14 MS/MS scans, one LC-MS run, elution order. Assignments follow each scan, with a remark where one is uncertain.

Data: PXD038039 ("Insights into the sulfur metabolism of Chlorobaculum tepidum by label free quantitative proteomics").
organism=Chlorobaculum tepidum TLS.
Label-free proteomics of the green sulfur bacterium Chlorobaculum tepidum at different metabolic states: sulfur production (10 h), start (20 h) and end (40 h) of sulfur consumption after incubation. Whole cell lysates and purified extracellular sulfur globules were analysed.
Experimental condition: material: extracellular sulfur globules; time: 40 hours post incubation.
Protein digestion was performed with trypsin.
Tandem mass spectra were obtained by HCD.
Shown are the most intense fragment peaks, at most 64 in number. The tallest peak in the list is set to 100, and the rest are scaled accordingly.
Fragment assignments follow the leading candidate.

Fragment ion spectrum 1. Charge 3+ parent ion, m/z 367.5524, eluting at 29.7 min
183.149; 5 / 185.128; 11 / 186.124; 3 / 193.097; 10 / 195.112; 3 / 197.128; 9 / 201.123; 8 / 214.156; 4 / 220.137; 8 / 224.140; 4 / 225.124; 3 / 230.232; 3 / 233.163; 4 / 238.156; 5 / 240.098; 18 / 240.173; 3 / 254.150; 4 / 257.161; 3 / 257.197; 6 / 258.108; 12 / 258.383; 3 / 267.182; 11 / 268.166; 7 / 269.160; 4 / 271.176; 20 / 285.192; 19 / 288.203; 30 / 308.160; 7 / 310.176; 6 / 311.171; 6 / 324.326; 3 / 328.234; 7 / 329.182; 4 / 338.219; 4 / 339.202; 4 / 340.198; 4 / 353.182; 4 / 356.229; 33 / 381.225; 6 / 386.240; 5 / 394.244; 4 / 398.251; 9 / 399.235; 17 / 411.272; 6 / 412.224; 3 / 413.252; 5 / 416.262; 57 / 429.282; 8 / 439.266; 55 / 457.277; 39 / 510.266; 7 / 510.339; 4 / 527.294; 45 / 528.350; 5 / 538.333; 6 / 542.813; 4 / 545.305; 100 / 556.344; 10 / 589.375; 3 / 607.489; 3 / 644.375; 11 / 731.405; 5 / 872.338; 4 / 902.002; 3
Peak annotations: 288.20 [y2 +LR]; 416.26 [y3 +Q]; 545.31 [y4 +E]; 644.38 [y5 +V]; 186.12 [b2 +KG]; 285.19 [b3 +V]; 356.23 [b4 +A]; 457.28 [b5 +T]; 556.34 [b6 +V]; 271.18 [y2-NH3]; 398.25 [y3-H2O]; 399.24 [y3-NH3]; 527.29 [y4-H2O]; 267.18 [b3-H2O]; 268.17 [b3-NH3]; 338.22 [b4-H2O]; 339.20 [b4-NH3]; 439.27 [b5-H2O]; 220.14 [b5-H2O++]; 538.33 [b6-H2O]; 257.20 [a3]; 328.23 [a4]; 429.28 [a5]; 528.35 [a6]; 201.12 [internal TV]; 240.10 [internal EQ-H2O]; 258.11 [internal EQ]; 329.18 [internal GVAT]
Candidates, best first:
- KGVATVEQLR | 0.99
Calculated monoisotopic mass: 1099.6350 Da | Cleavages seen: 7 of 9 | From protein: Peroxiredoxin family protein (CT0861, Q8KE31) | Position in protein: 108-117 | Neutral mass: 1099.635 Da

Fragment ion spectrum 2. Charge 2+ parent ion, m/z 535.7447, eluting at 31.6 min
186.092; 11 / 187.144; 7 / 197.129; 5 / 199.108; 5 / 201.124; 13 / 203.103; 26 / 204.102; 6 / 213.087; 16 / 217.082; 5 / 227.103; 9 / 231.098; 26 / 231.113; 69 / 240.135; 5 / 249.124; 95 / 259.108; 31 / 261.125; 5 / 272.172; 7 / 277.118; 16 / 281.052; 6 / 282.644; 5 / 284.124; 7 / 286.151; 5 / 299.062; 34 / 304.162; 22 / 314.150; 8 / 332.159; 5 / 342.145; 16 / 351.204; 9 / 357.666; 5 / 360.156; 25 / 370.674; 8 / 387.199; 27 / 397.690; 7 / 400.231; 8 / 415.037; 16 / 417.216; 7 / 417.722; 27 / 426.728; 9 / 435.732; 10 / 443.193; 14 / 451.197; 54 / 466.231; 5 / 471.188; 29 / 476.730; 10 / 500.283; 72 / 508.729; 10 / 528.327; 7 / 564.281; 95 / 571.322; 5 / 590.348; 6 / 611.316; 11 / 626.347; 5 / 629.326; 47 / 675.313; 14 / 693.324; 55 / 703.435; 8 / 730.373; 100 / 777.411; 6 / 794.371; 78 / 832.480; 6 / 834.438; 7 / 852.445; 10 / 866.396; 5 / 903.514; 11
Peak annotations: 304.16 [y2 +ER]; 451.20 [y3 +M[+15.9949]]; 564.28 [y4 +L]; 282.64 [y4++]; 693.32 [y5 +E]; 794.37 [y6 +T]; 397.69 [y6++]; 277.12 [b2 +EF]; 286.15 [y2-H2O]; 387.20 [y3-CH4SO]; 500.28 [y4-CH4SO]; 629.33 [y5-CH4SO]; 675.31 [y5-H2O]; 730.37 [y6-CH4SO]; 259.11 [b2-H2O]; 360.16 [b3-H2O]; 249.12 [a2]
Candidates, best first:
- EFTELM[+15.9949]ER | 0.99
Calculated monoisotopic mass: 1069.4750 Da | Cleavages seen: 5 of 7 | From protein: Carbamoyl phosphate synthase small chain (carA, Q8KGA2) | Position in protein: 356-363 | Neutral mass: 1069.475 Da
Looks chimeric with: APAEITIQTK (2+, m/z 536.31): 240.14 [b3]; 590.35 [y5]; 703.44 [y6]; 832.48 [y7]; 903.51 [y8]

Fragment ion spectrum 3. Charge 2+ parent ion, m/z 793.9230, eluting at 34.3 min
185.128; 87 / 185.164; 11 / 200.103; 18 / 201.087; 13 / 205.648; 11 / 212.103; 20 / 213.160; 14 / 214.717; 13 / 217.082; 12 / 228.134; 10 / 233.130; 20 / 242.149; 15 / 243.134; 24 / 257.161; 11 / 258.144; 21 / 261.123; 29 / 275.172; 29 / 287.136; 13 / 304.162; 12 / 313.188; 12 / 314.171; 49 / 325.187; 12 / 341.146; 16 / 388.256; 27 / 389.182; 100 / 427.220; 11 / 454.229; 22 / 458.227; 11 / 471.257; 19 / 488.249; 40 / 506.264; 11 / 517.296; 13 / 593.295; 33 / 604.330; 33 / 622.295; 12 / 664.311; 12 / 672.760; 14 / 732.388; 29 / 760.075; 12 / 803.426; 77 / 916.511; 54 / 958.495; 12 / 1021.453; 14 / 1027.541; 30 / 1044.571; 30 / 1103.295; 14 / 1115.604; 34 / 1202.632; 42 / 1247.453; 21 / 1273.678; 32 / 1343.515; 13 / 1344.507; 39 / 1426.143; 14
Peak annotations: 275.17 [y2 +QK]; 388.26 [y3 +I]; 517.30 [y4 +E]; 604.33 [y5 +S]; 732.39 [y6 +Q]; 803.43 [y7 +A]; 916.51 [y8 +L]; 1044.57 [y9 +Q]; 1115.60 [y10 +A]; 1202.63 [y11 +S]; 1273.68 [y12 +A]; 185.13 [b2 +AL]; 314.17 [b3 +E]; 257.16 [y2-H2O]; 258.14 [y2-NH3]; 1027.54 [y9-NH3]; 454.23 [b5-H2O]; 200.10 [internal AQ]; 201.09 [internal EA]; 217.08 [internal SE]; 242.15 [internal QL]; 243.13 [internal LE]; 287.14 [internal SAQ]; 313.19 [internal AQL]; 458.23 [internal QSEI]
Candidates, best first:
- ALEASAQLAQSEIQK | 0.99
Calculated monoisotopic mass: 1585.8312 Da | Cleavages seen: 12 of 14 | From protein: Nucleoid-associated protein CT0805 (CT0805, Q8KE85) | Position in protein: 78-92 | Neutral mass: 1585.831 Da

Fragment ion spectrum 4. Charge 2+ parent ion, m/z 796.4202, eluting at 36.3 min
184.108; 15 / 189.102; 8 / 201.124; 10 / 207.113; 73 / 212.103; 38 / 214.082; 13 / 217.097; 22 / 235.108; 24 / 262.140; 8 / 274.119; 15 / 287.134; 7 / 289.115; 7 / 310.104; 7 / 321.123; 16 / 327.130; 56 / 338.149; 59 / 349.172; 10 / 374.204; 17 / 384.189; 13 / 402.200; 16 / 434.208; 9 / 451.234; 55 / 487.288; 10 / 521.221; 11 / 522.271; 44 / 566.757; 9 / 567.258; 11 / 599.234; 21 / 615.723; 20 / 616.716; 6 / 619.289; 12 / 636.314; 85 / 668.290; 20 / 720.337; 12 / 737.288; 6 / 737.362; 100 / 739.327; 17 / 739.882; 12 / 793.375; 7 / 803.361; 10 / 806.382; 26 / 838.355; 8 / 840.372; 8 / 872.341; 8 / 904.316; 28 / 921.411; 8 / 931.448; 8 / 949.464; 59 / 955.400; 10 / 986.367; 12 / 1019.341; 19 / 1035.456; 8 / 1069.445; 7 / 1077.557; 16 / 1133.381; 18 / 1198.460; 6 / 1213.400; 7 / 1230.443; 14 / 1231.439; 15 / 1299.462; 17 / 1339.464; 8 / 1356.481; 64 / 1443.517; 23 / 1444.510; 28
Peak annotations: 262.14 [y2 +DK]; 349.17 [y3 +S]; 521.22 [y5 +GD]; 668.29 [y6 +F]; 739.33 [y7 +A]; 949.46 [y9 +PI]; 1077.56 [y10 +K]; 739.88 [y15++]; 201.12 [b2 +IS]; 402.20 [b5 +GSG]; 931.45 [y9-H2O]; 384.19 [b5-H2O]; 374.20 [a5]
Candidates, best first:
- ISGSGLKPIAFGDSDK | 0.90
Calculated monoisotopic mass: 1590.8253 Da | Cleavages seen: 10 of 15 | From protein: Serine protease (CT1447, Q8KCH4) | Position in protein: 180-195 | Neutral mass: 1590.826 Da

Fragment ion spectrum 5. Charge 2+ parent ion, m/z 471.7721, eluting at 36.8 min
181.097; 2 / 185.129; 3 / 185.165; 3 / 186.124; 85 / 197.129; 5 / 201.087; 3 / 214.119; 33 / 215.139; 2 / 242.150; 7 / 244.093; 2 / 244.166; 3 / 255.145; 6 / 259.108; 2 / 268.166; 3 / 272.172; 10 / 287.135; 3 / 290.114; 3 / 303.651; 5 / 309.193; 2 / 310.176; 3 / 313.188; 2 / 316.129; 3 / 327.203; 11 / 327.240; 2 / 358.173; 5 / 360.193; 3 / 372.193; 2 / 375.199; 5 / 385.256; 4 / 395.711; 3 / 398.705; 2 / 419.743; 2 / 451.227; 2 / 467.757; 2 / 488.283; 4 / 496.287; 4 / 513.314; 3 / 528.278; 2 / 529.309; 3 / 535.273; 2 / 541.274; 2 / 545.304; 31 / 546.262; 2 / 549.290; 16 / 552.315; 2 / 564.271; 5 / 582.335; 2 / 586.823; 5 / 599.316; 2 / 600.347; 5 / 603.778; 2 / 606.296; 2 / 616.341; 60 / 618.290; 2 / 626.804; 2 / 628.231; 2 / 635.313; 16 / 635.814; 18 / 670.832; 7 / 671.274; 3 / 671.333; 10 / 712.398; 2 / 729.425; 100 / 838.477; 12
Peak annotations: 375.20 [y3 +AER]; 488.28 [y4 +L]; 545.30 [y5 +G]; 616.34 [y6 +A]; 729.43 [y7 +L]; 214.12 [b2 +NV]; 327.20 [b3 +L]; 287.14 [y2-NH3]; 358.17 [y3-NH3]; 528.28 [y5-NH3]; 599.32 [y6-NH3]; 712.40 [y7-NH3]; 309.19 [b3-H2O]; 310.18 [b3-NH3]; 186.12 [a2]; 185.13 [internal LA]; 201.09 [internal AE]; 242.15 [internal LAG]; 313.19 [internal AGLA]
Candidates, best first:
- NVLAGLAER | 0.99
Calculated monoisotopic mass: 941.5294 Da | Cleavages seen: 5 of 8 | From protein: Lipoprotein, putative (CT0711, Q8KEH8) | Position in protein: 104-112 | Neutral mass: 941.530 Da

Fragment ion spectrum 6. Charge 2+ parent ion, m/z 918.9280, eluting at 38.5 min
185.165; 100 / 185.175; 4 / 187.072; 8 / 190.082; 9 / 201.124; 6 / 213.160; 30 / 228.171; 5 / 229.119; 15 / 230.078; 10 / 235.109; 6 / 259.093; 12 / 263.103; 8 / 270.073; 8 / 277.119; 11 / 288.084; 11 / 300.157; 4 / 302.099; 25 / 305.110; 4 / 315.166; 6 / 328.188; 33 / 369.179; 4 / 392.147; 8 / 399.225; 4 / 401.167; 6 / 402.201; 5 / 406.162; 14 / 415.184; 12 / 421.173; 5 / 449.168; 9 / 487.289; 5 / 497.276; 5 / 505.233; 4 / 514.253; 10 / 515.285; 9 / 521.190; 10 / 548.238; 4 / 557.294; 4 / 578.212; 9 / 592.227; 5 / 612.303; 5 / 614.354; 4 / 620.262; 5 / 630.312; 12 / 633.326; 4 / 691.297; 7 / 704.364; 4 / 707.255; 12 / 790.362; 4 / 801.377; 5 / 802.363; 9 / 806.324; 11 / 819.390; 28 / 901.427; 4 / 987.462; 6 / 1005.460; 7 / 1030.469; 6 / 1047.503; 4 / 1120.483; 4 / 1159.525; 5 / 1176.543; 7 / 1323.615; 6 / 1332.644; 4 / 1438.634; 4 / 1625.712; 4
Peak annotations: 190.08 [y2 +NG]; 305.11 [y3 +D]; 505.23 [y5 +SI]; 620.26 [y6 +D]; 691.30 [y7 +A]; 819.39 [y8 +K]; 1047.50 [y10 +EV]; 1176.54 [y11 +E]; 1323.62 [y12 +F]; 1438.63 [y13 +D]; 213.16 [b2 +VI]; 328.19 [b3 +D]; 399.23 [b4 +A]; 514.25 [b5 +D]; 790.36 [b7 +FE]; 1332.64 [b12]; 288.08 [y3-NH3]; 401.17 [y4-NH3]; 801.38 [y8-H2O]; 802.36 [y8-NH3]; 901.43 [y9-NH3]; 1030.47 [y10-NH3]; 1159.53 [y11-NH3]; 185.17 [a2]; 187.07 [internal DA]; 201.12 [internal SI]; 228.17 [internal VK]; 229.12 [internal ID]; 230.08 [internal DN]; 235.11 [internal DF-CO]; 259.09 [internal EE]; 263.10 [internal DF]; 277.12 [internal FE]; 300.16 [internal IDA]; 302.10 [internal DAD]; 315.17 [internal KAD]; 392.15 [internal DFE]; 402.20 [internal KADS]; 406.16 [internal FEE]; 415.18 [internal IDAD]; 449.17 [internal DADF]; 521.19 [internal DFEE]
Candidates, best first:
- VIDADFEEVKADSIDNG | 0.99
Calculated monoisotopic mass: 1835.8425 Da | Cleavages seen: 12 of 16 | From protein: DUF1232 domain-containing protein (CT2220, Q8KAE3) | Position in protein: 147-163 | Neutral mass: 1835.841 Da

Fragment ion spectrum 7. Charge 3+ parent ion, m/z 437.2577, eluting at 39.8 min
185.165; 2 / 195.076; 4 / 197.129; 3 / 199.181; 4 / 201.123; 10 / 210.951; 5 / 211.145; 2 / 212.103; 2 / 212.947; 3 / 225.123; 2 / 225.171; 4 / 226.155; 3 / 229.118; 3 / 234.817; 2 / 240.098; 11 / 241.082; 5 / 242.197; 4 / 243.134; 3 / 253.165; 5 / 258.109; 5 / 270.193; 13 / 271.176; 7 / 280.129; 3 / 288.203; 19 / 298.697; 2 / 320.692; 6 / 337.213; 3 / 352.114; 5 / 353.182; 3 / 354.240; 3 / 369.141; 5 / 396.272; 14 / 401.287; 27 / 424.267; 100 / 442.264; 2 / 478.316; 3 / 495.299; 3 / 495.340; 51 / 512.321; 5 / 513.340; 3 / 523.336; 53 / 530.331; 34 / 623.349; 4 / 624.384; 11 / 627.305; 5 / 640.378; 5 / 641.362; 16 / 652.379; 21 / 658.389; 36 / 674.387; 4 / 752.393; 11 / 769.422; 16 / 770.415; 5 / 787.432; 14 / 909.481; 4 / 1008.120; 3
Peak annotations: 288.20 [y2 +LR]; 401.29 [y3 +L]; 530.33 [y4 +E]; 658.39 [y5 +Q]; 787.43 [y6 +E]; 270.19 [b2 +RL]; 424.27 [b4 +PG]; 523.34 [b5 +V]; 652.38 [b6 +E]; 909.48 [b8 +QE]; 271.18 [y2-NH3]; 512.32 [y4-H2O]; 640.38 [y5-H2O]; 641.36 [y5-NH3]; 320.69 [y5-H2O++]; 769.42 [y6-H2O]; 253.17 [b2-NH3]; 242.20 [a2]; 396.27 [a4]; 495.34 [a5]; 624.38 [a6]; 201.12 [internal VE-CO]; 211.15 [internal LP]; 225.12 [internal EL-H2O]; 229.12 [internal VE]; 240.10 [internal EQ-H2O]; 243.13 [internal EL]; 258.11 [internal EQ]
Candidates, best first:
- RLPGVEQELLR | 0.99
Calculated monoisotopic mass: 1308.7514 Da | Cleavages seen: 7 of 10 | From protein: Molybdenum cofactor biosynthesis bifunctional protein (moaCB, P59014) | Position in protein: 244-254 | Neutral mass: 1308.751 Da

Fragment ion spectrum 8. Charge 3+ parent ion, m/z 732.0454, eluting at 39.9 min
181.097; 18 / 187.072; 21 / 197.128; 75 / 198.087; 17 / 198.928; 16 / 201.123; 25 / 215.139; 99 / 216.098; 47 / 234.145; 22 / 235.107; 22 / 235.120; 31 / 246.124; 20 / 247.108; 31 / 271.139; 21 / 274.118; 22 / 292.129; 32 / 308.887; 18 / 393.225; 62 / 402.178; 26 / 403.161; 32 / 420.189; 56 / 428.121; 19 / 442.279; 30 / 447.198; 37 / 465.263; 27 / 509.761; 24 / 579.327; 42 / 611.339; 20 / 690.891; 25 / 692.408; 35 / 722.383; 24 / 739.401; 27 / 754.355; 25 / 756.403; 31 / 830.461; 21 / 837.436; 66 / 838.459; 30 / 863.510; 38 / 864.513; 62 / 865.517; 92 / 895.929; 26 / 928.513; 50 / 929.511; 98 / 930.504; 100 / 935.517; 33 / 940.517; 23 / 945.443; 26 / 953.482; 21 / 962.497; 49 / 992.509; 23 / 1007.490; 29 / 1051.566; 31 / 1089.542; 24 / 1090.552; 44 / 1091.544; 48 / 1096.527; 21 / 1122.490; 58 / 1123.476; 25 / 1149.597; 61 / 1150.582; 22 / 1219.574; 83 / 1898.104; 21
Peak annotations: 611.34 [y5]; 837.44 [y7 +PE]; 739.40 [y13++]; 962.50 [y17++]; 271.14 [b3 +AAQ]; 1150.58 [y10-H2O]
Candidates, best first:
- AAQPPDHPVLLAM[+15.9949]PETSYLK | 0.60
- another sequence or form | 0.40
Neutral mass: 2193.114 Da

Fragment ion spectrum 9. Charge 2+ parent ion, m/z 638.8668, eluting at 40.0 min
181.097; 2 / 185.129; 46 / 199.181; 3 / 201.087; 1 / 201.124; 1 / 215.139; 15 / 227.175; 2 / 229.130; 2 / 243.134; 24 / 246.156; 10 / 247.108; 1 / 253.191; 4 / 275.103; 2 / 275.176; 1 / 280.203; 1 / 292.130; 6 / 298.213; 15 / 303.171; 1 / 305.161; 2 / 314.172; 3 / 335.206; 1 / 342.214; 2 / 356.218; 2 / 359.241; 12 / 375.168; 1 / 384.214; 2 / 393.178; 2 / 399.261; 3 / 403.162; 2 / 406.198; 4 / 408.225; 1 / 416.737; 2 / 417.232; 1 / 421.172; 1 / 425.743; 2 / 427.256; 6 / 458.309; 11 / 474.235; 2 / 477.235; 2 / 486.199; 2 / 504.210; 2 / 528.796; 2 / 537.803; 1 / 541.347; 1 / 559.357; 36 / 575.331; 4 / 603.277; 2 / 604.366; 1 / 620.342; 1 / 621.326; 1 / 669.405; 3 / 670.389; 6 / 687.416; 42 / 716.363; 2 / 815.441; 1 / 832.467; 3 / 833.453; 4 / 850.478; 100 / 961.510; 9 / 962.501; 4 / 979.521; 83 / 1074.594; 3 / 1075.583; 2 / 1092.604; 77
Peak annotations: 246.16 [y2 +AR]; 359.24 [y3 +I]; 458.31 [y4 +V]; 559.36 [y5 +T]; 687.42 [y6 +Q]; 850.48 [y7 +Y]; 425.74 [y7++]; 979.52 [y8 +E]; 1092.60 [y9 +L]; 185.13 [b2 +AI]; 298.21 [b3 +L]; 427.26 [b4 +E]; 229.13 [y2-NH3]; 342.21 [y3-NH3]; 541.35 [y5-H2O]; 669.41 [y6-H2O]; 670.39 [y6-NH3]; 335.21 [y6-H2O++]; 832.47 [y7-H2O]; 833.45 [y7-NH3]; 416.74 [y7-H2O++]; 417.23 [y7-NH3++]; 961.51 [y8-H2O]; 962.50 [y8-NH3]; 1074.59 [y9-H2O]; 1075.58 [y9-NH3]; 537.80 [y9-H2O++]; 280.20 [b3-H2O]; 399.26 [a4]; 199.18 [internal IL-CO]; 201.12 [internal TV]; 215.14 [internal LE-CO]; 227.18 [internal IL]; 243.13 [internal LE]; 292.13 [internal YQ]; 356.22 [internal ILE]; 375.17 [internal YQT-H2O]; 393.18 [internal YQT]; 403.16 [internal EYQ-H2O]; 406.20 [internal LEY]; 421.17 [internal EYQ]
Candidates, best first:
- AILEYQTVIAR | 0.99
Calculated monoisotopic mass: 1275.7187 Da | Cleavages seen: 8 of 10 | From protein: Outer membrane lipoprotein BamD-like domain-containing protein (CT0640, Q8KEP6) | Position in protein: 198-208 | Neutral mass: 1275.719 Da

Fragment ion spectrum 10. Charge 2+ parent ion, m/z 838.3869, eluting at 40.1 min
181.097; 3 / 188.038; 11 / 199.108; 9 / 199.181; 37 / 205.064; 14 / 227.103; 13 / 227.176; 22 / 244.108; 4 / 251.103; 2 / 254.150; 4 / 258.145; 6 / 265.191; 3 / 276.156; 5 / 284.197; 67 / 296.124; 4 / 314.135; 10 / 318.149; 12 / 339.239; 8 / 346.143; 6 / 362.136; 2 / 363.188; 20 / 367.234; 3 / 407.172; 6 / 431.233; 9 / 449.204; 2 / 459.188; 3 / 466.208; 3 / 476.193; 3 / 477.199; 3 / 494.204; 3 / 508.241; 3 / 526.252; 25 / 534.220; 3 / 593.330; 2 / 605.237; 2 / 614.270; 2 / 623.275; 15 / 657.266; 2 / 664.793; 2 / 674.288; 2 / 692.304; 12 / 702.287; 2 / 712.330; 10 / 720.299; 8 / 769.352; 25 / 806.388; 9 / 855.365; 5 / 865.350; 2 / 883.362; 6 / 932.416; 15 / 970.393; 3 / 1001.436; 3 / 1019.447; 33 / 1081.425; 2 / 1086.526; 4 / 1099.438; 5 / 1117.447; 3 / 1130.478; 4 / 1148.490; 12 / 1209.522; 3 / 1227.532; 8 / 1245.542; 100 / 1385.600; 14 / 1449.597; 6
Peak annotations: 276.16 [y2 +EK]; 363.19 [y3 +S]; 526.25 [y4 +Y]; 712.33 [y5 +W]; 769.35 [y6 +G]; 932.42 [y7 +Y]; 1019.45 [y8 +S]; 1148.49 [y9 +E]; 1245.54 [y10 +P]; 623.28 [y10++]; 1449.60 [y12 +GM[+15.9949]]; 227.18 [b2 +LL]; 284.20 [b3 +G]; 431.23 [b4 +M[+15.9949]]; 258.15 [y2-H2O]; 508.24 [y4-H2O]; 1001.44 [y8-H2O]; 1130.48 [y9-H2O]; 1227.53 [y10-H2O]; 614.27 [y10-H2O++]; 1385.60 [y12-CH4SO]; 367.23 [b4-CH4SO]; 593.33 [b6-CH4SO]; 1086.53 [b10-CH4SO]; 199.18 [a2]; 806.39 [precursor-CH4SO++]; 199.11 [internal PE-CO]; 205.06 [internal GM[+15.9949]]; 227.10 [internal PE]; 244.11 [internal GW]; 251.10 [internal SY]; 296.12 [internal PES-H2O]; 314.14 [internal PES]; 318.15 [internal LGM[+15.9949]]; 407.17 [internal YGW]; 477.20 [internal PESY]; 494.20 [internal SYGW]; 534.22 [internal PESYG]; 720.30 [internal PESYGW]
Candidates, best first:
- LLGM[+15.9949]PESYGWYSEK | 0.99
Calculated monoisotopic mass: 1674.7600 Da | Cleavages seen: 11 of 13 | From protein: arsenite-transporting ATPase (CT1939, Q8KB52) | Position in protein: 141-154 | Neutral mass: 1674.759 Da

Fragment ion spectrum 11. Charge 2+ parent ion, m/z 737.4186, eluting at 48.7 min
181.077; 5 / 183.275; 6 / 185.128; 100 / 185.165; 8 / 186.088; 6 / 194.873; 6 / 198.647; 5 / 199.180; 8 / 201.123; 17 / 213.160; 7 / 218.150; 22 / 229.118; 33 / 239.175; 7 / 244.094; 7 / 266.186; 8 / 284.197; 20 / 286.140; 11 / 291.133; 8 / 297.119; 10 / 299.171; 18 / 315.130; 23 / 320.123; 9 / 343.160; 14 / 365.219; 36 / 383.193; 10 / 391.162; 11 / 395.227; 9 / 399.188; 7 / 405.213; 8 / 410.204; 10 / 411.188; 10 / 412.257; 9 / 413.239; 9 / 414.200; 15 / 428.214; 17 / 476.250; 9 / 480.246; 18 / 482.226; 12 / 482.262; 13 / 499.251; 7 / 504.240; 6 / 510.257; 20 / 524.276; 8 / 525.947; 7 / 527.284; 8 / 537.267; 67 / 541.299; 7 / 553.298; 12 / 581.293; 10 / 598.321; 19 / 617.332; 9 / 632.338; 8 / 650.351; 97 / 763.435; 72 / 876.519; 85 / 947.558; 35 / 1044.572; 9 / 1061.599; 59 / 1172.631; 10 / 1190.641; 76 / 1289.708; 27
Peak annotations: 218.15 [y2 +AK]; 365.22 [y3 +F]; 480.25 [y4 +D]; 537.27 [y5 +G]; 650.35 [y6 +L]; 763.44 [y7 +I]; 876.52 [y8 +L]; 947.56 [y9 +A]; 1061.60 [y10 +N]; 1190.64 [y11 +E]; 1289.71 [y12 +V]; 185.13 [b2 +AL]; 284.20 [b3 +V]; 413.24 [b4 +E]; 527.28 [b5 +N]; 598.32 [b6 +A]; 201.12 [y2-NH3]; 632.34 [y6-H2O]; 1044.57 [y10-NH3]; 1172.63 [y11-H2O]; 266.19 [b3-H2O]; 395.23 [b4-H2O]; 510.26 [b5-NH3]; 581.29 [b6-NH3]; 185.17 [internal LV-CO]; 186.09 [internal NA]; 213.16 [internal LV]; 229.12 [internal VE]; 244.09 [internal EN]; 286.14 [internal LGD]; 297.12 [internal ENA-H2O]; 299.17 [internal NAL]; 315.13 [internal ENA]; 320.12 [internal GDF]; 343.16 [internal VEN]; 391.16 [internal GDFA]; 412.26 [internal NALI]; 414.20 [internal VENA]; 428.21 [internal ENAL]
Candidates, best first:
- ALVENALILGDFAK | 0.99
Calculated monoisotopic mass: 1472.8239 Da | Cleavages seen: 11 of 13 | From protein: UDP-N-acetylglucosamine--N-acetylmuramyl-(pentapeptide) pyrophosphoryl-undecaprenol N-acetylglucosamine transferase (murG, Q8KGD4) | Position in protein: 70-83 | Neutral mass: 1472.823 Da

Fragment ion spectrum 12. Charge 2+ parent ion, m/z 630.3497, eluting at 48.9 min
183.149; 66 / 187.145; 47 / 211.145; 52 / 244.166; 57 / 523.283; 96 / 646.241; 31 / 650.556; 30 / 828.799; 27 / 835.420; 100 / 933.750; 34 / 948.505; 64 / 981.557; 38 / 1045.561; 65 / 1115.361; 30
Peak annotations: 835.42 [y7]; 948.51 [y8 +L]; 1045.56 [y9 +P]; 523.28 [y9++]; 981.56 [y9-CH4SO]; 187.15 [a2]; 183.15 [internal PL-CO]; 211.15 [internal PL]
Candidates, best first:
- LTPLDALM[+15.9949]ELK | 0.90
Calculated monoisotopic mass: 1258.6843 Da | Cleavages seen: 3 of 10 | From protein: DNA mismatch repair protein MutS (mutS, Q8KCC0) | Position in protein: 857-867 | Neutral mass: 1258.685 Da

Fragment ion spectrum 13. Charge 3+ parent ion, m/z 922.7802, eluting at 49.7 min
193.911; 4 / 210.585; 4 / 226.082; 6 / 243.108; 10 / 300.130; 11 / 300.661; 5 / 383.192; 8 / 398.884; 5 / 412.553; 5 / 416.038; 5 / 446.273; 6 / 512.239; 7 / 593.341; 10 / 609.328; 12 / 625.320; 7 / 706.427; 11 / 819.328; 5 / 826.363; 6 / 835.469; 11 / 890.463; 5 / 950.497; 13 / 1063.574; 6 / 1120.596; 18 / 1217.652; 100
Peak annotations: 446.27 [y4]; 593.34 [y5 +F]; 706.43 [y6 +I]; 835.47 [y7 +E]; 950.50 [y8 +D]; 1063.57 [y9 +L]; 1120.60 [y10 +G]; 1217.65 [y11 +P]; 609.33 [y11++]; 243.11 [b2 +NQ]; 300.13 [b3 +G]; 819.33 [b8]; 226.08 [b2-NH3]; 826.36 [b9-CH4SO]; 383.19 [internal PGLD]; 625.32 [internal PGLDEI]
Candidates, best first:
- NQGIDSGM[+15.9949]ASELTTQPGLDEIFALSR | 0.90
Calculated monoisotopic mass: 2765.3178 Da | Cleavages seen: 11 of 25 | From protein: arsenite-transporting ATPase (CT0348, Q8KFH8) | Position in protein: 106-131 | Neutral mass: 2765.319 Da

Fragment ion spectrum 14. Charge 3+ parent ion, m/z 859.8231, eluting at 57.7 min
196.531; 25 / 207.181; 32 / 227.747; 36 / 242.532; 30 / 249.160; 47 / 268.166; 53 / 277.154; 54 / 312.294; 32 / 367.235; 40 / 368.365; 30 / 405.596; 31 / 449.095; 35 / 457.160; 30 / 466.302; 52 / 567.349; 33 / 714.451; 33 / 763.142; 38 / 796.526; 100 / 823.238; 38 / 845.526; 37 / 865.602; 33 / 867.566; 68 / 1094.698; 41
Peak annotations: 796.53 [y8]; 867.57 [y9 +A]; 1094.70 [y11 +QV]; 277.15 [b2 +LY]; 249.16 [a2]; 268.17 [internal PVA]; 367.24 [internal PVAV]; 466.30 [internal PVAVV]; 567.35 [internal PVAVVT]
Candidates, best first:
- LYLPVAVVTPDDEAQVAPLIAAIAK | 0.60
- another sequence or form | 0.40
Neutral mass: 2576.447 Da